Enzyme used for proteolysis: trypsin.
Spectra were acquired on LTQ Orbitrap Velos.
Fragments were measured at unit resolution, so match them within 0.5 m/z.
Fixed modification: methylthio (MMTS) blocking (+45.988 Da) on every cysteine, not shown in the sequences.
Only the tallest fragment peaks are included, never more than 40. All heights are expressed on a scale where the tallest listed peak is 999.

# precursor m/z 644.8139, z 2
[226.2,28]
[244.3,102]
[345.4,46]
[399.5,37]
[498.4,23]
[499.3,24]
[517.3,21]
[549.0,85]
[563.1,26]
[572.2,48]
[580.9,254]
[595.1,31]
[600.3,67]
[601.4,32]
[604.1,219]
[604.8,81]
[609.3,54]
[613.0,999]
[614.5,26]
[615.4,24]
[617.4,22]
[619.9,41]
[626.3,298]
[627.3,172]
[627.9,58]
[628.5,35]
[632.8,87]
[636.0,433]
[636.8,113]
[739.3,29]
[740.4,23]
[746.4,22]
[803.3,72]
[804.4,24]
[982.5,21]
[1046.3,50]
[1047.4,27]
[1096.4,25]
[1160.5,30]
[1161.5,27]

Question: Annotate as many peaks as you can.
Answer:
636.0	parent-H2O²⁺
626.3	b6-H2O
580.9	y10²⁺
636.8	parent-NH3²⁺
549.0	b10-H2O²⁺
803.3	y7
1160.5	y10
226.2	b2-NH3
1161.5	y10 13C
1096.4	b10-H2O
804.4	y7 13C
498.4	y4
746.4	y6

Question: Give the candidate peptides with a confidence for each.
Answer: KNGWGTM(ox)VSHR
Confidence: 99%

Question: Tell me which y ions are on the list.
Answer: y4, y6, y7 and y10.

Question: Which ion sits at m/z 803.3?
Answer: Peak at m/z 803.3, assigned y7: the last 7 residues (GTMVSHR), charge 1+.

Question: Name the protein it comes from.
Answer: Enolase (BEMITA_LOCUS13484, A0A7S5HG60), residues 363 to 373.